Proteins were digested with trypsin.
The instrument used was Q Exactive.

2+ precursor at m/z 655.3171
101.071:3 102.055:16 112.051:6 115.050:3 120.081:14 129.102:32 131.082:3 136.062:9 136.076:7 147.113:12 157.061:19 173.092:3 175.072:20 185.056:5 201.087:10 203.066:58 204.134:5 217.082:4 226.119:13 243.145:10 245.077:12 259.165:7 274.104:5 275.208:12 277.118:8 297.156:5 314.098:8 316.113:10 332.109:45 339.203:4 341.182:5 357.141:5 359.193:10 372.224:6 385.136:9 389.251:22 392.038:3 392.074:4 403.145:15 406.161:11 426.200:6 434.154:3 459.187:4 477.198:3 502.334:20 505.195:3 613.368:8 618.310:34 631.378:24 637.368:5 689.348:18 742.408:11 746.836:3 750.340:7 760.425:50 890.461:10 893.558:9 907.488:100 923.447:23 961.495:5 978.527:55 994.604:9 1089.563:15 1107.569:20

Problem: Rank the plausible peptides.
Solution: SDEAFEELNKK (confidence 99%)

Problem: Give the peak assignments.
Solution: 907.488 is y7, 203.066 is b2, 978.527 is y8, 760.425 is y6, 332.109 is b3, 129.102 is y1-H2O, 631.378 is y5, 389.251 is y3, 502.334 is y4, 1107.569 is y9, 175.072 is a2, 102.055 is imm. E, 403.145 is b4, 1089.563 is y9-H2O, 120.081 is imm. F, 275.208 is y2, 245.077 is internal-DE, 147.113 is y1, 406.161 is internal-FEE, 742.408 is y6-H2O, 243.145 is internal-NK, 316.113 is internal-DEA, 890.461 is y7-NH3, 201.087 is internal-EA, 385.136 is b4-H2O, 613.368 is y5-H2O, 277.118 is internal-FE, 314.098 is b3-H2O, 372.224 is y3-NH3, 185.056 is b2-H2O, 961.495 is y8-NH3, 217.082 is internal-DE-CO, 173.092 is internal-EA-CO, 477.198 is internal-EAFE